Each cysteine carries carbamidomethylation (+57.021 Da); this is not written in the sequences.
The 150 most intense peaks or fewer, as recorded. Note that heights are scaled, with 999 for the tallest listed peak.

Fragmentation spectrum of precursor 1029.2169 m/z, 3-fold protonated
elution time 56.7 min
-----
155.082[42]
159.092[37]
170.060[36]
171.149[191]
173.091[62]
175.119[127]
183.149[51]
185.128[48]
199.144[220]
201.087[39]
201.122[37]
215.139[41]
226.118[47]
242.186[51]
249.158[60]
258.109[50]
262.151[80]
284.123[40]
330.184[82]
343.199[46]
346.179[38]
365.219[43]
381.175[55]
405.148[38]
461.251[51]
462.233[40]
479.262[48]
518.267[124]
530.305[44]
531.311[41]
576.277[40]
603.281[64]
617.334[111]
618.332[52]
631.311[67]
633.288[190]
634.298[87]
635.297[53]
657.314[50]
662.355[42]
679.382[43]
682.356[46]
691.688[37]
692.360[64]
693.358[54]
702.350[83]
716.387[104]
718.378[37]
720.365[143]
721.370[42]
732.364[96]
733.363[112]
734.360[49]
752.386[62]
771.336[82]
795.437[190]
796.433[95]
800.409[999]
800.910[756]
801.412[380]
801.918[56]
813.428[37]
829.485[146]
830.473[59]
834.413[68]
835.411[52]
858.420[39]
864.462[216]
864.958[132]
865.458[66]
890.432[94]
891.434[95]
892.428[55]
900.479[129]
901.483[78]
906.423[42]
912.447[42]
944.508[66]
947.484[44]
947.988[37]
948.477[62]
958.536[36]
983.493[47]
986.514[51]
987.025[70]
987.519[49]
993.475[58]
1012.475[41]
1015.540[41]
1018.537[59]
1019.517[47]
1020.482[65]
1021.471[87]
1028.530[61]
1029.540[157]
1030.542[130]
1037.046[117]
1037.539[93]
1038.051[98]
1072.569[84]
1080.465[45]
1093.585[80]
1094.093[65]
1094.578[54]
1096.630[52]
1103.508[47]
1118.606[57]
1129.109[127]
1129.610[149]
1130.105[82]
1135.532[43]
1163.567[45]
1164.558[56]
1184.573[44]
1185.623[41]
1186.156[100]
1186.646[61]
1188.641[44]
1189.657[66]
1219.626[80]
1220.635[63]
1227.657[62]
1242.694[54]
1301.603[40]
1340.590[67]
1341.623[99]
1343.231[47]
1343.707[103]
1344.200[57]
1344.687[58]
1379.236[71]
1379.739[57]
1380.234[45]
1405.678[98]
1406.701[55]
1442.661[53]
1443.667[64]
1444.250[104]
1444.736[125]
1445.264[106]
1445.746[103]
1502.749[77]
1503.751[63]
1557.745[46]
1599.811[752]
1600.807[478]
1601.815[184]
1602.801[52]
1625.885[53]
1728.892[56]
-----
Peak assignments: 155.082 (internal PG) | 171.149 (a2) | 175.119 (y1) | 185.128 (internal LA) | 199.144 (b2) | 215.139 (internal LT) | 242.186 (internal LK) | 284.123 (internal PGE) | 330.184 (b3) | 343.199 (internal VVGS) | 346.179 (internal LTM) | 381.175 (internal PPGE) | 461.251 (y4) | 518.267 (y5) | 603.281 (b6) | 617.334 (y6) | 618.332 (y6 isotope) | 800.409 (y16++) | 800.910 (y16++ isotope) | 801.412 (y16++ 2nd isotope) | 801.918 (y16++ 3rd isotope) | 829.485 (y8) | 864.462 (y17++) | 864.958 (y17++ isotope) | 865.458 (y17++ 2nd isotope) | 900.479 (b9) | 901.483 (b9 isotope) | 944.508 (y9) | 986.514 (y19++) | 1015.540 (y10) | 1037.046 (y20++) | 1037.539 (y20++ isotope) | 1072.569 (y11) | 1093.585 (y21++) | 1094.093 (y21++ isotope) | 1129.109 (y22++) | 1129.610 (y22++ isotope) | 1130.105 (y22++ 2nd isotope) | 1185.623 (b23++) | 1219.626 (y12) | 1220.635 (y12 isotope) | 1227.657 (b12-H2O) | 1343.231 (y26++) | 1405.678 (y14) | 1444.250 (y28++) | 1502.749 (y15) | 1503.751 (y15 isotope) | 1599.811 (y16) | 1600.807 (y16 isotope) | 1601.815 (y16 2nd isotope)
First choice: VVMASDLLALTMLKPPGEFGADIVVGSAQR
Match confidence: 99%
Modified residues: none
Backbone bonds with an ion: 22 of 29
Residues whose order the peaks leave open: S5-D6, M12-L13, G17-E18, S27-Q29

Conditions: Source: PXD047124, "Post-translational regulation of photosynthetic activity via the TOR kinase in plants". Sample from Nicotiana benthamiana. Conditions of this sample: material: leaf; treatment: biotin labelling; time: 2 h; extract: streptavidin enrichment of biotinylated proteins. Protein digestion was performed with trypsin. The fragmentation method was HCD, and the measurements were made on Q Exactive.